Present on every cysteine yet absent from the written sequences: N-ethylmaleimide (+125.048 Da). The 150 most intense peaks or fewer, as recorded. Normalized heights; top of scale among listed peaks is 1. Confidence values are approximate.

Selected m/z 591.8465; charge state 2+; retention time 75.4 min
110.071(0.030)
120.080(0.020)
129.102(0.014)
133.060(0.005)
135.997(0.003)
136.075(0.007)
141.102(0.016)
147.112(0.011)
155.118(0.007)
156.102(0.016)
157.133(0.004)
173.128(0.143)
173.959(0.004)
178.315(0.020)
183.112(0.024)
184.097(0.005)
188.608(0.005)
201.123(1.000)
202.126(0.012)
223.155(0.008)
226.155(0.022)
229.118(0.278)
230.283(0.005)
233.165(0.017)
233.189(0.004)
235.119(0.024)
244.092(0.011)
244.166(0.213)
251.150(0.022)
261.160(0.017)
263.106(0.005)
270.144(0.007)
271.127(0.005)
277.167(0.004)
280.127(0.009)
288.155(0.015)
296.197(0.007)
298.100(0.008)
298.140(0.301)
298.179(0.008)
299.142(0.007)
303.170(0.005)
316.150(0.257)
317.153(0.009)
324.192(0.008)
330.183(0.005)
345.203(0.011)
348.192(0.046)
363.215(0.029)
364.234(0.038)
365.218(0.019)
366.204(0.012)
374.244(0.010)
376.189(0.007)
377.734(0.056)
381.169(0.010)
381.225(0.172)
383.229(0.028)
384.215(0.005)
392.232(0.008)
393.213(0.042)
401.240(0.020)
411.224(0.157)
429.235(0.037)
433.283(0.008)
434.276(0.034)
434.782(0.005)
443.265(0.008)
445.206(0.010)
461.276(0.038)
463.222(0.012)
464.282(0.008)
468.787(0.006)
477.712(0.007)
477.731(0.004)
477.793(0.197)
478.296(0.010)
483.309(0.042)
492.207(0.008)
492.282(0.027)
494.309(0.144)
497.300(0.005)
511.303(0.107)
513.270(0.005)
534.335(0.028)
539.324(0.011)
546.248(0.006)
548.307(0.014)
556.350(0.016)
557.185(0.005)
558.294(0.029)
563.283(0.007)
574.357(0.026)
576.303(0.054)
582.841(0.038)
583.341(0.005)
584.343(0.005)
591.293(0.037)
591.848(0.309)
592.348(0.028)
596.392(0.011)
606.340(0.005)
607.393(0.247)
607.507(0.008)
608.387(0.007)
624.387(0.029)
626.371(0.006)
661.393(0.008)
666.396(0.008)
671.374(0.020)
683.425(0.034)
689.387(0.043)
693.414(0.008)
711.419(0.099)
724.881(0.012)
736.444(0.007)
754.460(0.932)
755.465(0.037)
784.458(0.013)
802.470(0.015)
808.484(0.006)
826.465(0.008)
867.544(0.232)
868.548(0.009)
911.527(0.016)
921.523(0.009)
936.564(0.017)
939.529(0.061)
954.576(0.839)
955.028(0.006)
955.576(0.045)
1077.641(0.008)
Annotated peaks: 147.11 y1, 244.17 y2, 381.23 y3, 494.31 y4, 607.39 y5, 754.46 y6, 377.73 y6++, 867.54 y7, 434.28 y7++, 954.58 y8, 477.79 y8++, 534.34 y9++, 229.12 b2, 316.15 b3, 429.24 b4, 576.30 b5, 689.39 b6, 802.47 b7, 939.53 b8, 129.10 y1-H2O, 226.16 y2-H2O, 363.22 y3-H2O, 936.56 y8-H2O, 468.79 y8-H2O++, 298.14 b3-H2O, 411.22 b4-H2O, 558.29 b5-H2O, 671.37 b6-H2O, 784.46 b7-H2O, 921.52 b8-H2O, 201.12 a2, 288.16 a3, 401.24 a4, 548.31 a5, 661.39 a6, 582.84 p-H2O++, 591.85 p++, 223.16 internal LH-CO, 233.17 internal IF-CO, 235.12 internal HP, 251.15 internal LH, 261.16 internal IF, 330.18 internal SIF-H2O, 348.19 internal SIF, 364.23 internal ILH, 374.24 internal IFI, 461.28 internal ISIF, 511.30 internal FILH, 110.07 imm H, 120.08 imm F, 202.13 a2 isotope, 299.14 b3-H2O isotope, 317.15 b3 isotope, 434.78 y7++ isotope, 478.30 y8++ isotope, 583.34 p-H2O++ isotope, 592.35 p++ isotope, 755.47 y6 isotope, 868.55 y7 isotope, 955.58 y8 isotope
Proposed peptide: DISIFILHPK
Chance of being right: 99%
PTMs: none
Formula: C57H91N13O14
Calculated monoisotopic mass: 1181.6808 Da
Precursor mass error: -2.0 ppm
Bond coverage: 9 of 9
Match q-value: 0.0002
Order not fixed by the main ion series: none

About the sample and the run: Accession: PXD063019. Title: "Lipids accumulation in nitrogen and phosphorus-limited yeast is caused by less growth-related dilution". Organisms in this study: Yarrowia lipolytica and Rhodotorula toruloides. Sample conditions: strain: IFO0880; material: cells; method: label-free data-dependent acquisition, Orbitrap Fusion Lumos. Protein cleavage by trypsin. Spectra were acquired by HCD fragmentation.